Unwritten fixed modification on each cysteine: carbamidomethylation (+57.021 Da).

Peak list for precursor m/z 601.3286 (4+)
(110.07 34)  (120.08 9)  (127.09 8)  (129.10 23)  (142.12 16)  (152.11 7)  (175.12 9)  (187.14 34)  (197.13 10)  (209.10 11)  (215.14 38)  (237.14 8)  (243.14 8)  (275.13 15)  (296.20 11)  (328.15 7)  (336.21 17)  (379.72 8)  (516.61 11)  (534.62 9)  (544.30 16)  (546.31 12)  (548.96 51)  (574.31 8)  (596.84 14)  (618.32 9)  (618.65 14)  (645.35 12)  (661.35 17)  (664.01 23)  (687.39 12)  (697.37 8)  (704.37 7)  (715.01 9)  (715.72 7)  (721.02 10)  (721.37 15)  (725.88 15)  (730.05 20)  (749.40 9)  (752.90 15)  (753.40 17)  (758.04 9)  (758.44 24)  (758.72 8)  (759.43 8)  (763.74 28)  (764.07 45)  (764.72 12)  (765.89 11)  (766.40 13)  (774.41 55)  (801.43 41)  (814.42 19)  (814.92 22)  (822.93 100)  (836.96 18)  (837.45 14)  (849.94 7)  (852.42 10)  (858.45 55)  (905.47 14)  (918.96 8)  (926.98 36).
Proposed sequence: LTVVHHAPPEETTLRPMFK[Carbamyl]R [85%]; or another sequence or form [15%]
PTMs: carbamylation on K19 | Chemical formula: C107H172N32O29S | Error: +6.8 ppm | Matched intensity: 71% | Protein match: Titin (TTN, A0ABM5EUM0) | Organism: Pogona vitticeps | Order taken from the database: T13-R15, P16-K19
Annotated peaks: immonium H 110.07; immonium F 120.08; y1 175.12; a2 187.14; b2-18 197.13; int(HA) 209.10; b2 215.14; int(VH) 237.14; int(HH) 275.13; b3-18 296.20; int(VVH) 336.21; b7^2 379.72; y12^3 516.61; y8^2 546.31; y13^3 548.96; y9^2 596.84; y15^3 618.32; y15^3+i 618.65; y10^2 661.35; y16^3 664.01; b6 687.39; y5 721.37; y11^2 725.88; y18^3 730.05; b7 758.44; y19^3 763.74; y12-17^2 765.89; y12-17^2+i 766.40; y12^2 774.41; parent^3 801.43; y13-17^2 814.42; y13-17^2+i 814.92; y13^2 822.93; y14-17^2 849.94; y14^2 858.45; y15^2 926.98

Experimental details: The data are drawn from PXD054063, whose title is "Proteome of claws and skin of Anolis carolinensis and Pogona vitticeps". The study covers Anolis carolinensis and Pogona vitticeps. Experimental condition: material: back skin. Protein cleavage by trypsin. Peptides were fragmented with HCD and the spectra were recorded on Orbitrap Exploris 480.